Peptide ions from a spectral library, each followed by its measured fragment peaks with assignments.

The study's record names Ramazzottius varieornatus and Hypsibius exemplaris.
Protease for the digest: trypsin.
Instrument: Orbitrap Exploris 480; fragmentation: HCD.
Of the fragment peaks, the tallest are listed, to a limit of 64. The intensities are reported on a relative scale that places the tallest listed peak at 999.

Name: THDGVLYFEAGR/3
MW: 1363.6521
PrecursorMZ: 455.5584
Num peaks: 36
158.092 145 y1-NH3
175.119 166 y1
183.149 287
195.089 69
211.143 67
214.121 59
215.114 98 y2-NH3
232.141 213 y2
239.114 233 b2
249.123 98 FE-CO internal
253.095 58 HD internal
277.118 125 FE internal
283.144 163
286.148 60 y3-NH3
288.203 75
303.177 750 y3
311.143 58
372.224 152
409.181 83 HDGV internal
411.164 236 b4
414.210 131 y4-H2O
432.220 927 y4
482.234 277 a5
492.227 96 b5-H2O
510.229 673 b5
579.287 999 y5
595.311 80
605.304 176 b6-H2O
623.311 527 b6
700.378 177
742.352 310 y6
758.379 153 a7
768.373 65 b7-H2O
786.379 216 b7
813.461 96
843.121 71
Confidence: high, 99%